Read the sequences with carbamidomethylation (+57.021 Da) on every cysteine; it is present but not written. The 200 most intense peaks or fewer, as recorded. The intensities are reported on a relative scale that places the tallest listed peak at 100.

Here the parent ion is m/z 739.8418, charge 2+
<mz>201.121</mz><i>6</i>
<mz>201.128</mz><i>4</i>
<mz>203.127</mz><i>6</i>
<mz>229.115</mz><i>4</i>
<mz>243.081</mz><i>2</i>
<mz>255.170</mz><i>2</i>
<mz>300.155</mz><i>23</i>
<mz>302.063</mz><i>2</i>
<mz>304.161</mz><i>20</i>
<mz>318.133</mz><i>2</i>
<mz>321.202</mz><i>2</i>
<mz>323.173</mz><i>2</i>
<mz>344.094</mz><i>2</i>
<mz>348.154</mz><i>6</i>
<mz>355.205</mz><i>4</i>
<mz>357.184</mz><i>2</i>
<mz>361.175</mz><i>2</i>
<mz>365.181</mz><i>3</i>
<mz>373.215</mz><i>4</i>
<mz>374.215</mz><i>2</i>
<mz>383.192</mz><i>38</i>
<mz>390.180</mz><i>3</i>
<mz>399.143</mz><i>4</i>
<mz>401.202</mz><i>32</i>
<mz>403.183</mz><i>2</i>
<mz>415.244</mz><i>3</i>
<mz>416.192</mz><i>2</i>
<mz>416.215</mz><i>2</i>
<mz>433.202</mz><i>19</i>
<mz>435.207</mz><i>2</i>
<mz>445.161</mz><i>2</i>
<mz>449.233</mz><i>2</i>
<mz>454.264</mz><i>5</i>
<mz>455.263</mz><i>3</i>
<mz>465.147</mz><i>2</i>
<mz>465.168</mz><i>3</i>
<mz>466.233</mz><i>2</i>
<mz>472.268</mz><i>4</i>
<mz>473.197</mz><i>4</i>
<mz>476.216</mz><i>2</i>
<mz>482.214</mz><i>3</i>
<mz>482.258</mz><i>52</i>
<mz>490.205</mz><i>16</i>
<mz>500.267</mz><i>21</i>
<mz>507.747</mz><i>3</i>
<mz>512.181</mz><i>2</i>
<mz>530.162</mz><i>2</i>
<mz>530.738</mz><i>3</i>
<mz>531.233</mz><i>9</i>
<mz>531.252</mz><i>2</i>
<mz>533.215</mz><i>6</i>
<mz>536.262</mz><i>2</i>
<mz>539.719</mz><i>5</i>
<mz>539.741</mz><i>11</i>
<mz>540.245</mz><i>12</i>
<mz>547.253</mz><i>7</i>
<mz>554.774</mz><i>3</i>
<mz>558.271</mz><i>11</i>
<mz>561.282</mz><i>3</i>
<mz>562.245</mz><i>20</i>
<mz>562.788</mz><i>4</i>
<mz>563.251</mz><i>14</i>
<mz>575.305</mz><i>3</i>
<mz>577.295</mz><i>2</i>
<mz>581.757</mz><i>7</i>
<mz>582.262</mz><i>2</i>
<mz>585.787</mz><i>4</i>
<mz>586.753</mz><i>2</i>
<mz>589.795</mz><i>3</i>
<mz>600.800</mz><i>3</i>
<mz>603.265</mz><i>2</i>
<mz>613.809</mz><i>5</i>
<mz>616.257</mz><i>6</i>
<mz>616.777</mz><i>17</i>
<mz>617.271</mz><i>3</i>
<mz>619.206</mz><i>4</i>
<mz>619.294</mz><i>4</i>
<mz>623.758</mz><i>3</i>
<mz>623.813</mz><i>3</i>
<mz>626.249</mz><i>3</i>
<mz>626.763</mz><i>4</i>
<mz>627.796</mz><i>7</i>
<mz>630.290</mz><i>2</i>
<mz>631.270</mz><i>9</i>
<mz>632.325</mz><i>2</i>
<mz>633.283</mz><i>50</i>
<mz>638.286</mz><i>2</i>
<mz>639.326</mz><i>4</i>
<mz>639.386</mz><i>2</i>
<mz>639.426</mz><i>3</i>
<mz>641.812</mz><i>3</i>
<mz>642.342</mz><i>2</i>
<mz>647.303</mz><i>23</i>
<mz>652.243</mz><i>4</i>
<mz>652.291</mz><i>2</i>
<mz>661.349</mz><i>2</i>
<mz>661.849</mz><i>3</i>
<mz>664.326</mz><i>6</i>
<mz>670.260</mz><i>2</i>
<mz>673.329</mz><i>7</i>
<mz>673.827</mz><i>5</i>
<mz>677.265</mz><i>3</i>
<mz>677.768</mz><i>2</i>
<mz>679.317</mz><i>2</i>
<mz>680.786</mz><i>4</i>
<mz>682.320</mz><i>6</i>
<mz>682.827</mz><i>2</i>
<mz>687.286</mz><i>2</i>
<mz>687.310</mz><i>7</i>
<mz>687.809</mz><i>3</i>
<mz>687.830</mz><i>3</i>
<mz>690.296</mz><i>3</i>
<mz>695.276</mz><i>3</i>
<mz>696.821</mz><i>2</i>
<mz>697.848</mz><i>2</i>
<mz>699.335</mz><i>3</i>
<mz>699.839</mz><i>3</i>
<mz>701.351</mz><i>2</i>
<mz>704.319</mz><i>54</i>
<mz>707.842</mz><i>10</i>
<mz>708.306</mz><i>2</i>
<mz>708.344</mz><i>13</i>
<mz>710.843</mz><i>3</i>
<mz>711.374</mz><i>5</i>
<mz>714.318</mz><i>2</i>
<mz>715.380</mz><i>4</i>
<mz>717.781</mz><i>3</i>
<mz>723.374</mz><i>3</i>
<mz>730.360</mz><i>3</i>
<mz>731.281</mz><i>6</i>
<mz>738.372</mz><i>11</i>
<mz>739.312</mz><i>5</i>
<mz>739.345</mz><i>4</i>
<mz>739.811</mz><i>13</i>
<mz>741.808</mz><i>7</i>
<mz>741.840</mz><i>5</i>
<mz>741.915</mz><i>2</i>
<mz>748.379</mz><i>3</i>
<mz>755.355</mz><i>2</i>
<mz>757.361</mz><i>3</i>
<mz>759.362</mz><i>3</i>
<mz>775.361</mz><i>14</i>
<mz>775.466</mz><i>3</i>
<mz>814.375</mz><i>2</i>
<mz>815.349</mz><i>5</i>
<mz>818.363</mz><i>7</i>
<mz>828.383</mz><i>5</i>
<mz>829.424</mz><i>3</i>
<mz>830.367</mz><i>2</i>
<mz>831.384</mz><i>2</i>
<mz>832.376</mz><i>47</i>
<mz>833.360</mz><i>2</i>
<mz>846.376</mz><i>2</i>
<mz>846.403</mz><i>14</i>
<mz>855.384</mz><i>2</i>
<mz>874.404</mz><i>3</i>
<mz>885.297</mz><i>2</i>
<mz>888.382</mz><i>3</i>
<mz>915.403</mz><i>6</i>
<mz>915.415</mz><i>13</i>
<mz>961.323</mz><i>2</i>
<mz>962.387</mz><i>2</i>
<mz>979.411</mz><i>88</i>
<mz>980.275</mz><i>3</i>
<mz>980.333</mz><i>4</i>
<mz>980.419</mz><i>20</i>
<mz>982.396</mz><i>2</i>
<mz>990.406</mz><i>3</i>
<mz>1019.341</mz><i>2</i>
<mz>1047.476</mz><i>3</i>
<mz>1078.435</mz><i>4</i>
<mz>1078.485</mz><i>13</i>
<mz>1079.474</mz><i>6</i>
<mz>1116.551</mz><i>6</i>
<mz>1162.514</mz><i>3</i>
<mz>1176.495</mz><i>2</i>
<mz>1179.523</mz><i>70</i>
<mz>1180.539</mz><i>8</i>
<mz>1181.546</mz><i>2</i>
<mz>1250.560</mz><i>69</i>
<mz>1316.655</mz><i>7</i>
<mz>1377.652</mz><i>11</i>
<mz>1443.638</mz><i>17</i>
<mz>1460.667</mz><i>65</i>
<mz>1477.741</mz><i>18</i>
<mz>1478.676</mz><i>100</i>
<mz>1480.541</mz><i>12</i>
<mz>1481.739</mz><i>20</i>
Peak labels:
- y2, 304.161
- y3, 433.202
- y4, 562.245
- y5, 633.283
- y6, 704.319
- y7, 832.376
- y8, 979.411
- y8^2, 490.205
- y9, 1078.485
- y9^2, 539.741
- y10, 1179.523
- y11, 1250.560
- y12^2, 682.320
- b2, 229.115
- b3, 300.155
- b4, 401.202
- b5, 500.267
- b6, 647.303
- b7, 775.361
- b8, 846.403
- y5-NH3, 616.257
- y6-NH3, 687.286
- y7-H2O, 814.375
- y7-NH3, 815.349
- y8-CH4SO, 915.415
- y8-NH3, 962.387
- y9-CH4SO^2, 507.747
- y9-H2O^2, 530.738
- y9-NH3^2, 531.233
- y10-NH3, 1162.514
- y10-NH3^2, 581.757
- y11-H2O^2, 616.777
- y12-H2O^2, 673.329
- b4-H2O, 383.192
- b5-H2O, 482.258
- b7-H2O, 757.361
- b8-H2O, 828.383
- a2, 201.121
- precursor-CH4SO^2, 707.842
- precursor, 1478.676
- internal TVM(ox), 348.154
- internal TVM(ox)Q, 476.216
- y9^2 iso1, 540.245
- y4 iso1, 563.251
- y10-NH3^2 iso1, 582.262
- y12-H2O^2 iso1, 673.827
- y12^2 iso1, 682.827
- precursor-CH4SO^2 iso1, 708.344
- y8 iso1, 980.419
Interpretation: DLATVM(ox)QAAEEER
Match confidence: 0.99
Molecular formula: C59H99N17O25S; Theoretical neutral mass: 1477.6719 Da; Error: -1.9 ppm; Intensity explained: 62%; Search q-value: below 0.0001; Order not fixed by the main ion series: E12-R13

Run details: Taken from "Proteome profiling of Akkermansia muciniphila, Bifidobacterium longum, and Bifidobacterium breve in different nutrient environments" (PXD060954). Source species: Akkermansia muciniphila ATCC BAA-835. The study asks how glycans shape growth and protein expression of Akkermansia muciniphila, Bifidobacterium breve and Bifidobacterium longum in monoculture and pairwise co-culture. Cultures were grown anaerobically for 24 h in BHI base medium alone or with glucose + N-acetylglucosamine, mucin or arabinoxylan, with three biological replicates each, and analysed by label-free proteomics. Sample details: strain: ATCC BAA-835; treatment: monoculture; medium: BHI base medium; material: cell pellet; time: 24 h. Digestion protease: trypsin. Instrument = timsTOF Pro.